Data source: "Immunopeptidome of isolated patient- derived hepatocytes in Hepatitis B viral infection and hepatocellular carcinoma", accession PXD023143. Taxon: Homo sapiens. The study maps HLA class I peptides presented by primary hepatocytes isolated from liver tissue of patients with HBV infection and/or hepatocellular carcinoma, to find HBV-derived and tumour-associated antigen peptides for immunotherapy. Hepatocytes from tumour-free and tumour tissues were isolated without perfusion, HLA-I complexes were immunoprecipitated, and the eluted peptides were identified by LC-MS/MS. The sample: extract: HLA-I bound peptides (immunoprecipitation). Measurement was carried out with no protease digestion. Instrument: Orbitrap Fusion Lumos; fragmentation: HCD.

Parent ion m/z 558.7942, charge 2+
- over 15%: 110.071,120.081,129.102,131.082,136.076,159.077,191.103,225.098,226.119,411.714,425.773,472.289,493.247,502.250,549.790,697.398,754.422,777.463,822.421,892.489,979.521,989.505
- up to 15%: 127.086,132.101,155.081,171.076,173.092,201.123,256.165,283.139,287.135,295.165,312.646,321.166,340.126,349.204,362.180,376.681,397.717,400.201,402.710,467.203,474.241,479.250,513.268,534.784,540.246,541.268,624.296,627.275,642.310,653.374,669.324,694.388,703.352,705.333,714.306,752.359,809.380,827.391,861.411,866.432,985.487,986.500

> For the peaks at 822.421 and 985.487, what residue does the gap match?
The gap equals 163.066 and corresponds to tyrosine (Y), which has a residue mass of 163.063.

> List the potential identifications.
HSDQRVVYL
How sure: near certain, 99%

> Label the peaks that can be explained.
979.521  y8
110.071  Imm-H
549.790  precursor-H2O^2
777.463  y6
411.714  b7^2
892.489  y7
493.247  b8^2
225.098  b2
136.076  Imm-Y
822.421  b7
295.165  y2
362.180  b6^2
312.646  b5^2
402.710  b7-H2O^2
340.126  b3
985.487  b8
132.101  y1

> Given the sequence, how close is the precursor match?
Error +1.3 ppm vs. calculated m/z 558.7935.

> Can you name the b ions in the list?
b2, b3, b5, b6, b7 and b8.

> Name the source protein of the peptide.
Proprotein convertase subtilisin/kexin type 6 (PCSK6, P29122), residues 531 to 539.

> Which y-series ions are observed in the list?
y1, y2, y6, y7 and y8.